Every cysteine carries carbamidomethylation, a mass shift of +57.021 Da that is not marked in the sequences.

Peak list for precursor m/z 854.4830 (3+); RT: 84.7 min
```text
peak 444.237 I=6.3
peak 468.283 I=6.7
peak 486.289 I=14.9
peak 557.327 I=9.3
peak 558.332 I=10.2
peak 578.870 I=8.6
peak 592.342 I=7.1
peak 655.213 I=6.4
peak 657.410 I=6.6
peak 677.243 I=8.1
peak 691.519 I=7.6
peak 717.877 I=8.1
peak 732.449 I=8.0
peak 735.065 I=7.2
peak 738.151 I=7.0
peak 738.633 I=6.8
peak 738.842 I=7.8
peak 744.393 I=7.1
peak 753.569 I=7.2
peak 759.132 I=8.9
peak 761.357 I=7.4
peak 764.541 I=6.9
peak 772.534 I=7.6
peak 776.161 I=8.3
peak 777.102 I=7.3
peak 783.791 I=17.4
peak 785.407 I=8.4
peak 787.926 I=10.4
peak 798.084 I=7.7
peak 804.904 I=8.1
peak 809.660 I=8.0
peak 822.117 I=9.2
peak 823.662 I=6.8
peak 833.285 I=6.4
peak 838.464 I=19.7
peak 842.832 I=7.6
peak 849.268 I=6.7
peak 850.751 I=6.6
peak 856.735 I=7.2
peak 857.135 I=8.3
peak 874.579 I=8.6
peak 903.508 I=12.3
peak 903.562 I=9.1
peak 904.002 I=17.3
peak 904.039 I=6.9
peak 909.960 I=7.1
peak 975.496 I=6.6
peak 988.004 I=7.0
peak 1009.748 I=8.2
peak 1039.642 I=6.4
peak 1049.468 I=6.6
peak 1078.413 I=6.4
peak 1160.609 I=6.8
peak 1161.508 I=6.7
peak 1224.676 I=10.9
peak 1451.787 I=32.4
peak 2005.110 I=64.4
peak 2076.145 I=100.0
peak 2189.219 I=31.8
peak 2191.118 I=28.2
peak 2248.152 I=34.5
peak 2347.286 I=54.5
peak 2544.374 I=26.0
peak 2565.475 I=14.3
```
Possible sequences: {"LTSALAAQLQIPIKFEYTNGVVGK": "fairly confident"}
PTMs: none
Chemical formula: C118H193N29O34
Backbone bonds with an ion: 7 of 23
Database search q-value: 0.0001
Residues whose order the peaks leave open: S3-A4, A7-Q8, L9-I11, P12-K24
Peak labels:
b5-H2O: 468.283
b5: 486.289
b6: 557.327
y13-NH3++: 717.877
y15-NH3++: 838.464
y16++: 903.508
y16++ isotope: 904.002
y23++: 1224.676
y13: 1451.787
y18: 2005.110
y19: 2076.145
y20: 2189.219
y22: 2347.286

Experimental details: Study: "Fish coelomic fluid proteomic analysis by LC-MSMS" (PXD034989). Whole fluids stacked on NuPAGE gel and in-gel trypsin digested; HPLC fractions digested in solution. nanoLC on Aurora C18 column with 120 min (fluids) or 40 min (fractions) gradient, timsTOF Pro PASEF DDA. Protein digestion was performed with trypsin. Measured on timsTOF Pro.